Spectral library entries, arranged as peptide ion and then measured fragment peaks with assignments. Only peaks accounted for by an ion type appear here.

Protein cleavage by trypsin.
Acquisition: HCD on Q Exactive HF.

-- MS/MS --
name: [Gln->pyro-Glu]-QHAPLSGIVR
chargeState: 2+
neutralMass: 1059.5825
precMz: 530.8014
|M/Z|abundance|annotation|
|---|---|---|
|249.0985|999|b2|
|741.4623|746|y7|
|320.1355|421|b3|
|221.1035|231|a2|
|201.1239|219|internal LS|
|812.5008|199|y8|
|175.1192|146|y1|
|183.1131|122|internal LS-H2O|
|644.4118|86|y6|
|110.0717|84|imm(H)|
|292.1409|63|a3|
|173.1287|59|internal LS-CO|
|143.1181|57|internal GI-CO|
|171.1131|52|internal GI|
|444.2941|41|y4|
Match probability: 98%

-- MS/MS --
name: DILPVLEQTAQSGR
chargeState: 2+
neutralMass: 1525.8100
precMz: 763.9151
|M/Z|abundance|annotation|
|---|---|---|
|201.1236|999|a2|
|229.1184|880|b2|
|1185.6238|654|y11|
|169.1337|569|internal PV-CO|
|197.1286|481|internal PV|
|175.1191|423|y1|
|989.5026|408|y9|
|876.4182|394|y8|
|747.3765|246|y7|
|310.2125|233|internal LPV|
|619.3154|168|y6|
|447.2298|130|y4|
|518.2682|128|y5|
|1088.5685|112|y10|
|243.1342|109|internal LE|
|439.2557|107|b4|
|319.1727|57|y3|
Match probability: 99%

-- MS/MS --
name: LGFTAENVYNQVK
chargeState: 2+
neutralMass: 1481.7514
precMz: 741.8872
|M/Z|abundance|annotation|
|---|---|---|
|120.0811|999|imm(F)|
|651.3464|215|y5|
|147.1130|166|y1|
|1064.5382|159|y9|
|136.0758|152|imm(Y)|
|993.5005|144|y8|
|129.1025|113|y1-H2O|
|864.4620|98|y7|
|249.1233|90|internal FT|
|488.2838|87|y4|
|288.1335|87|internal GFT-H2O|
|1165.5912|83|y10|
|130.0863|77|y1-NH3|
|246.1805|75|y2|
|318.1810|64|b3|
|173.0920|63|internal TA|
|171.1127|60|b2|
|401.2184|59|b4-H2O|
|231.1125|57|internal FT-H2O|
|101.0714|56|imm(Q)|
|750.4127|51|y6|
|306.1444|51|internal GFT|
|377.1822|45|internal NVY|
|145.0973|43|internal TA-CO|
|419.2291|27|b4|
|406.1718|22|internal YNQ|
|221.1280|22|internal FT-CO|
Match probability: 99%

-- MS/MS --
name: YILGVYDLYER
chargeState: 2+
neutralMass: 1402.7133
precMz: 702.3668
|M/Z|abundance|annotation|
|---|---|---|
|249.1598|999|a2|
|136.0758|990|imm(Y)|
|1014.4893|383|y8|
|277.1549|381|b2|
|1127.5746|337|y9|
|858.3989|268|y6|
|580.3079|191|y4|
|175.1190|163|y1|
|129.1024|161|internal GV-CO|
|695.3358|114|y5|
|171.1128|110|internal LG|
|157.0973|94|internal GV|
|957.4655|74|y7|
|143.1179|58|internal LG-CO|
|270.1809|53|internal LGV|
|102.0554|27|imm(E)|
Match probability: 99%

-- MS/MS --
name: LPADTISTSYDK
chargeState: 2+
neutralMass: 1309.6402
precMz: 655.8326
|M/Z|abundance|annotation|
|---|---|---|
|129.1025|999|y1-H2O|
|1100.5115|927|y10|
|147.1130|838|y1|
|136.0758|728|imm(Y)|
|700.3173|690|y6|
|599.2860|618|y11++|
|1029.4731|589|y9|
|141.1024|490|internal PA-CO|
|169.0972|456|internal PA|
|211.1444|455|b2|
|284.1241|430|internal PAD|
|130.0864|424|y1-NH3|
|183.1493|412|a2|
|813.3971|313|y7|
|385.1716|277|internal PADT|
|914.4446|156|y8|
|480.2432|152|b5-H2O|
|1197.5542|142|y11|
|262.1397|136|y2|
Match probability: 99%